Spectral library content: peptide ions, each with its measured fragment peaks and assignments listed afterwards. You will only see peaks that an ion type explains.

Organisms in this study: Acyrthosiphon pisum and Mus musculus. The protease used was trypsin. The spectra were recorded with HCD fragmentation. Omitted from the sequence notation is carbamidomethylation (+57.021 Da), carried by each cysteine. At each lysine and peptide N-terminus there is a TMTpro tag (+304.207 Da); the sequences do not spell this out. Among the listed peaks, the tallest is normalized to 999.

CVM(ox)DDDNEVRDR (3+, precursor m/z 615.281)
112.087 57 immonium R-NH3
175.119 515 y1
273.161 137 y4²⁺
290.146 65 y2
305.215 47 tag ion
386.193 58 y6-NH3²⁺
394.704 419 y6²⁺
429.220 74 y3-NH3
452.218 269 y7²⁺
465.245 239 b1
509.731 286 y8²⁺
528.287 78 y4-NH3
536.318 207 a2
564.313 192 b2
567.243 37 y9²⁺
593.946 999 parent-CH4SO³⁺
647.350 39 b3-CH4SO
657.331 66 y5-NH3
762.377 100 b4-CH4SO
770.391 42 y6-H2O
771.374 84 y6-NH3
788.402 99 y6
826.352 61 b11-H2O²⁺
835.355 46 b11²⁺
877.404 77 b5-CH4SO
886.402 61 y7-NH3
903.427 50 y7
992.431 113 b6-CH4SO
1001.430 51 y8-NH3
1116.457 53 y9-NH3
Match confidence: very high

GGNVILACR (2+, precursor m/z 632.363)
112.087 138 immonium R-NH3
158.093 190 y1-NH3
175.119 999 y1
305.215 247 tag ion
318.123 347 y2-NH3
335.150 109 y2
389.161 200 y3-NH3
406.187 150 y3
502.245 101 y4-NH3
519.266 148 y4
533.302 459 b3
745.453 846 b5
828.441 110 y7-NH3
858.537 390 b6
902.488 141 y8
929.575 207 b7
Match confidence: very high

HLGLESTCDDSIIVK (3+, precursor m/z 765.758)
110.071 131 immonium H
262.086 37 int. TC
276.065 71 int. CD
305.215 104 tag ion
306.693 205 b3²⁺
363.235 106 b4²⁺
391.092 87 int. CDD
414.279 71 a1
427.757 288 b5²⁺
442.274 369 b1
451.320 824 y1
462.268 122 b6-H2O²⁺
471.273 125 b6²⁺
478.124 53 int. CDDS
512.791 128 b7-H2O²⁺
521.797 40 b7²⁺
550.389 999 y2
555.358 219 b2
592.807 47 b8-H2O²⁺
601.812 40 b8²⁺
612.379 224 b3
659.326 186 b9²⁺
663.473 845 y3
697.468 90 a4
707.834 66 b10-H2O²⁺
716.839 409 b10²⁺
725.463 253 b4
751.349 453 b11-H2O²⁺
760.355 273 b11²⁺
776.557 133 y4
826.512 46 a5
854.506 367 b5
863.589 84 y5
923.528 75 b6-H2O
941.538 114 b6
978.616 41 y6
1024.576 77 b7-H2O
1042.587 68 b7
1501.693 37 b11-H2O
Match confidence: very high

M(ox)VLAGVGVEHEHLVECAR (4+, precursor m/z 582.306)
110.071 921 immonium H
175.119 208 y1
246.156 87 y2
249.098 69 int. EH-H2O
267.109 140 int. EH
305.215 119 tag ion
406.187 105 y3
452.250 815 b1
487.320 123 b2-CH4SO
523.324 167 a2
535.230 165 y4
551.319 999 b2
575.775 201 y9²⁺
600.404 79 b3-CH4SO
631.290 78 y10-H2O²⁺
634.298 276 y5
640.296 119 y10²⁺
664.403 191 b3
689.831 81 y11²⁺
718.341 432 y12²⁺
735.440 71 b4
747.382 307 y6
767.875 79 y13²⁺
792.461 181 b5
796.386 266 y14²⁺
831.904 366 y15²⁺
884.441 576 y7
1013.484 373 y8
1150.543 216 y9
1279.585 157 y10
Match confidence: very high